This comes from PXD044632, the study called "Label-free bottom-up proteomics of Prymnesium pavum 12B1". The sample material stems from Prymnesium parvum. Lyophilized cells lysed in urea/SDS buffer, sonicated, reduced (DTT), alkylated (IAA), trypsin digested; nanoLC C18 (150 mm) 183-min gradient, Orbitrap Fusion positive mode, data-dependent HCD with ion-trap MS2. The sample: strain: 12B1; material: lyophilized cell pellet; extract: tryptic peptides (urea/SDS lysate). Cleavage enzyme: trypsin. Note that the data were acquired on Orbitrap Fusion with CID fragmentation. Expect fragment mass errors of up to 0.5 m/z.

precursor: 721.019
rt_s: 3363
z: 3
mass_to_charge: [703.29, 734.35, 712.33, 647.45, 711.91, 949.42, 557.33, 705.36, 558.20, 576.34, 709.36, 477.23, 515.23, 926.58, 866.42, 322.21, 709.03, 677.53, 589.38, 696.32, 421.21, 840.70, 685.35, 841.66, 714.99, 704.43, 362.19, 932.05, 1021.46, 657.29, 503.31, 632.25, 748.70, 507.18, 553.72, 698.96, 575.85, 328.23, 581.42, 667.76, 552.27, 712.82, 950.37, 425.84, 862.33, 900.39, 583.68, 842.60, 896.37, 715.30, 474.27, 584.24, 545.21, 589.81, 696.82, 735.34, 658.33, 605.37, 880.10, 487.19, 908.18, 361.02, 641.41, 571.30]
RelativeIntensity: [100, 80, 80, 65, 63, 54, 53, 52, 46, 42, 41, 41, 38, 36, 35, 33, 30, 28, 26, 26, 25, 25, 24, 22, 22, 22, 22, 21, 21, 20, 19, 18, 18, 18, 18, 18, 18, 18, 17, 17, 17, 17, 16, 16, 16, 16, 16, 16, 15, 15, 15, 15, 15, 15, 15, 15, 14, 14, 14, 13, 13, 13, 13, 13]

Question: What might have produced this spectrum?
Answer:
1) QGLMTTVHATTASQSAVDGASK (0.99)

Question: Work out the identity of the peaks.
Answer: 734.35 (y8); 647.45 (y14++ or y7); 949.42 (y10); 705.36 (b14-H2O++); 576.34 (y6); 477.23 (y5); 866.42 (y18++); 362.19 (y4); 932.05 (y19++); 632.25 (b6); 950.37 (y10 isotope); 862.33 (y9); 900.39 (b18++); 735.34 (y8 isotope); 571.30 (b11++)

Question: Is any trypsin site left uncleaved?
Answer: There are none.